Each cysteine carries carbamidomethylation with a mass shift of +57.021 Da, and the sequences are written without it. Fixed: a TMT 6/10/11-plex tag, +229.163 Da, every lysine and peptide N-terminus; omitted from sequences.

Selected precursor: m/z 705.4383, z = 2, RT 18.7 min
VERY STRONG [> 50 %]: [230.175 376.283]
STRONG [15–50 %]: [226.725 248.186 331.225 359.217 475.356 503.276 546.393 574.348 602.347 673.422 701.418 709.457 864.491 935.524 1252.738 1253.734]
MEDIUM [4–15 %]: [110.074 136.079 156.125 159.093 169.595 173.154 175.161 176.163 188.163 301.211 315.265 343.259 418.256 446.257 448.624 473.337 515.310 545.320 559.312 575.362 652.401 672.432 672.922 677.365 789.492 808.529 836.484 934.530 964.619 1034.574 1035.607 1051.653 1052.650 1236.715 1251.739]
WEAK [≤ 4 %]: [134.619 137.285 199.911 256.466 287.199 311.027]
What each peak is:
230.18  intact tag
376.28  y(1)
701.42  b(5)
602.35  b(4)
709.46  y(4)
673.42  a(5)
359.22  b(1)
935.52  b(7)
546.39  y(3)
864.49  b(6)
574.35  a(4)
503.28  b(3)
475.36  y(2)
331.23  a(1)
808.53  y(5)
136.08  imm(Y)
446.26  b(2)
1051.65  y(8)
836.48  a(6)
964.62  y(7)
418.26  a(2)
Possible peptides:
  ESGVVYAVK (99%)
Modified residues: only the fixed ones
Precursor error: +20.5 ppm
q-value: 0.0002
Organism: Arabidopsis thaliana
Stretches of unproven order: none

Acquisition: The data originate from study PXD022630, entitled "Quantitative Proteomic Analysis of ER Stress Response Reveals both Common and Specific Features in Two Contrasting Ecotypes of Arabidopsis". Sample organism: Arabidopsis thaliana. Experimental condition: material: whole seedlings. Enzyme: trypsin. The instrument in this experiment was Q Exactive; ions were fragmented by HCD.